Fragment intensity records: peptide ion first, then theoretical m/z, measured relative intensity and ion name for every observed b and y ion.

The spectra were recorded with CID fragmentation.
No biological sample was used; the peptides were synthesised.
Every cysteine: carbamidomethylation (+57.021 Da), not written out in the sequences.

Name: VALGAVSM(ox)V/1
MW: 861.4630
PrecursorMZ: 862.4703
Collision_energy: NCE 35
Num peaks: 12
265.122 3 y2
341.218 4 b4
352.154 18 y3
412.255 39 b5
451.222 20 y4
511.324 88 b6
522.259 9 y5
579.281 27 y6
598.356 15 b7
692.365 100 y7
745.391 98 b8
763.402 9 y8

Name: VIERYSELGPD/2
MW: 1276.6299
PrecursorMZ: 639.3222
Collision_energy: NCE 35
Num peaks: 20
213.160 3 b2
231.098 36 y2
288.119 39 y3
342.202 2 b3
401.203 26 y4
498.303 8 b4
524.277 6 b9^2
530.246 12 y5
533.246 4 y9^2
572.803 37 b10^2
589.788 9 y10^2
617.278 33 y6
661.367 10 b5
748.399 12 b6
780.341 6 y7
877.441 55 b7
936.442 4 y8
990.525 100 b8
1047.547 79 b9
1065.485 13 y9

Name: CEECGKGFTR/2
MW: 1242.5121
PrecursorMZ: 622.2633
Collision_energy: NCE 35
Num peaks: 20
276.167 11 y2
290.081 29 b2
413.205 18 y7^2
419.123 32 b3
423.235 14 y3
477.727 39 y8^2
480.257 100 y4
484.684 4 b8^2
535.208 4 b9^2
542.248 21 y9^2
579.154 21 b4
608.352 18 y5
636.175 7 b5
665.373 57 y6
764.270 11 b6
821.292 4 b7
825.404 68 y7
954.446 64 y8
968.360 11 b8
1069.408 7 b9

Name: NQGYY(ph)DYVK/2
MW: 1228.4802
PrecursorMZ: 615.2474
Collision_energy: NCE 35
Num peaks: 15
243.109 31 b2
300.130 7 b3
409.245 7 y3
463.194 5 b4
465.686 3 y6^2
494.197 3 y7^2
524.271 7 y4
558.226 19 y8^2
706.223 2 b5
767.301 31 y5
821.250 6 b6
930.365 19 y6
984.313 2 b7
987.386 100 y7
1083.382 6 b8

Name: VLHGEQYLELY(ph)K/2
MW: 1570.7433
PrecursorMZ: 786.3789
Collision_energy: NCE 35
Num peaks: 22
332.674 3 b6^2
350.219 8 b3
390.142 9 y2
407.240 2 b4
503.227 11 y3
536.283 5 b5
632.269 4 y4
664.341 8 b6
680.303 100 y10^2
713.326 2 b11^2
736.845 20 y11^2
745.353 8 y5
827.405 5 b7
908.417 9 y6
940.489 9 b8
1036.475 2 y7
1069.531 13 b9
1165.518 5 y8
1182.615 10 b10
1222.539 37 y9
1359.598 4 y10
1425.645 4 b11

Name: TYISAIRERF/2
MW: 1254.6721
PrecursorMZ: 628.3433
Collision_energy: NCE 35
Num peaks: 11
265.118 54 b2
322.187 46 y2
451.230 15 y3
496.288 23 y8^2
536.271 15 b5
545.804 100 b9^2
577.819 15 y9^2
607.331 54 y4
805.457 15 b7
878.484 8 y7
934.499 54 b8

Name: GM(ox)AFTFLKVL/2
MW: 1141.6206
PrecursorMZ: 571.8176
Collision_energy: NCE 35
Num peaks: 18
205.064 7 b2
231.170 24 y2
276.101 10 b3
359.265 39 y3
423.170 14 b4
456.736 22 b8^2
472.349 12 y4
506.270 100 b9^2
524.217 11 b5
543.307 3 y9^2
619.418 19 y5
671.286 9 b6
720.465 41 y6
784.370 53 b7
867.534 18 y7
912.465 70 b8
938.571 25 y8
1011.533 47 b9

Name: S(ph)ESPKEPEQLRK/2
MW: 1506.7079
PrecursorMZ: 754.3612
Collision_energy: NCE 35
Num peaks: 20
303.214 2 y2
384.080 3 b3
416.298 5 y3
450.251 1 y7^2
514.298 6 y8^2
544.357 15 y4
562.825 100 y9^2
606.341 91 y10^2
609.228 3 b5
670.862 50 y11^2
673.399 2 y5
681.308 18 b11^2
738.271 17 b6
770.452 73 y6
899.495 20 y7
964.366 5 b8
1027.589 2 y8
1092.425 2 b9
1124.642 17 y9
1205.509 2 b10